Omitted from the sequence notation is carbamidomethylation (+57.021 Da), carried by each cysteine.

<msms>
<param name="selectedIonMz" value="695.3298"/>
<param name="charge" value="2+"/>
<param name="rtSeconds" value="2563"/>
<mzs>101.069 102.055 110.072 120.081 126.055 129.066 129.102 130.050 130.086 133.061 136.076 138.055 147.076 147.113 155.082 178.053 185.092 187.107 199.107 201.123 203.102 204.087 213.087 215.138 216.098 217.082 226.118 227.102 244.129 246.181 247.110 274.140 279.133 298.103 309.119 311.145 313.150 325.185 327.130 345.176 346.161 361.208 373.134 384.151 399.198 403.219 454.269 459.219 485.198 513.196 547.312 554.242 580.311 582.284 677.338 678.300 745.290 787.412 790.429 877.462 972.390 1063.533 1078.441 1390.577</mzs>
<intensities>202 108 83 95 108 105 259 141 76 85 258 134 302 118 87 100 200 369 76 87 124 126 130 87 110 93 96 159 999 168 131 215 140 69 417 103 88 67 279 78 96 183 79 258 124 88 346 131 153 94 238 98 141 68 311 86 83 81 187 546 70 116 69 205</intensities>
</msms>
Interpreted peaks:
  101.069 immonium Q
  102.055 immonium E
  129.102 y1-H2O
  130.086 y1-NH3
  147.113 y1
  226.118 GSV-H2O internal
  244.129 GSV internal
  246.181 y2
  274.140 SVS internal
  309.119 b3-H2O
  327.130 b3
  361.208 y3
  384.151 b4
  485.198 a5
  513.196 b5
  547.312 y5
  790.429 y8
  877.462 y9
  1063.533 y11
First choice: [-17.0265]-QSQGESGSVSVDVK
Estimated confidence: 99%
Close rivals: n/a
Modified residues: cyclisation to pyroglutamate on the N-terminus
Backbone bonds with an ion: 8 of 13
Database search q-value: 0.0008
Organism: Mus musculus
Stretches of unproven order: Q1-Q3, G7-V9, S10-V11

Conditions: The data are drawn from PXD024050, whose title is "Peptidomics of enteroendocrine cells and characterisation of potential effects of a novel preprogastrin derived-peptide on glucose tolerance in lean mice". The sample analysed here came from Mus musculus. The peptides were not produced by a protease digestion step. What were the spectra measured on? Q Exactive.